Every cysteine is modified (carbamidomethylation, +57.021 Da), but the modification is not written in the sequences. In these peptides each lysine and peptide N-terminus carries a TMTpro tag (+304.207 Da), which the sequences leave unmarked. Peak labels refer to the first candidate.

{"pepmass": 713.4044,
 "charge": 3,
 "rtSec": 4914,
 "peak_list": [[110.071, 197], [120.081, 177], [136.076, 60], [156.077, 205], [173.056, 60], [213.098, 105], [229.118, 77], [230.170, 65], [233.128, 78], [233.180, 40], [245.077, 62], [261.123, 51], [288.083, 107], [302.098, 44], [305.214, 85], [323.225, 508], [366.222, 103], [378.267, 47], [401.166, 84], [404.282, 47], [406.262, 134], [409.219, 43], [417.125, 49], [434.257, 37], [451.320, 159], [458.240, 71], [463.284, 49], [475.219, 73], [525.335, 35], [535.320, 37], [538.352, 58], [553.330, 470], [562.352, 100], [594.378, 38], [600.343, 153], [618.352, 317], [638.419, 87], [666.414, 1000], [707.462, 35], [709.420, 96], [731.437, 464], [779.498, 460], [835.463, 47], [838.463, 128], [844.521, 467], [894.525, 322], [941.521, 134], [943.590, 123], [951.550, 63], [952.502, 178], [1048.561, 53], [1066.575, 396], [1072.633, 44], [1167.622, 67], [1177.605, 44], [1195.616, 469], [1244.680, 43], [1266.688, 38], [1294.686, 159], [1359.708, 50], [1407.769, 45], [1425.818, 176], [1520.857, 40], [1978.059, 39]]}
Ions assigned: 305.214: intact tag | 451.320: y1 | 562.352: y2-NH3 | 666.414: y3 | 779.498: y4 | 894.525: y5 | 951.550: y6 | 1244.680: b6 | 1359.708: b7
Sequence: QKDQGGDISQK with a sodium ion in place of a proton (+21.982 Da); the site is not settled - 90%
Taxon: Rattus norvegicus

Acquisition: Organism of origin: Rattus norvegicus. The sample: material: hippocampus; time: aged (70 weeks old at start); tmt mix: ethanol gavage and water gavage rats; fraction: 17. The sample was digested using trypsin. Run on Q Exactive HF.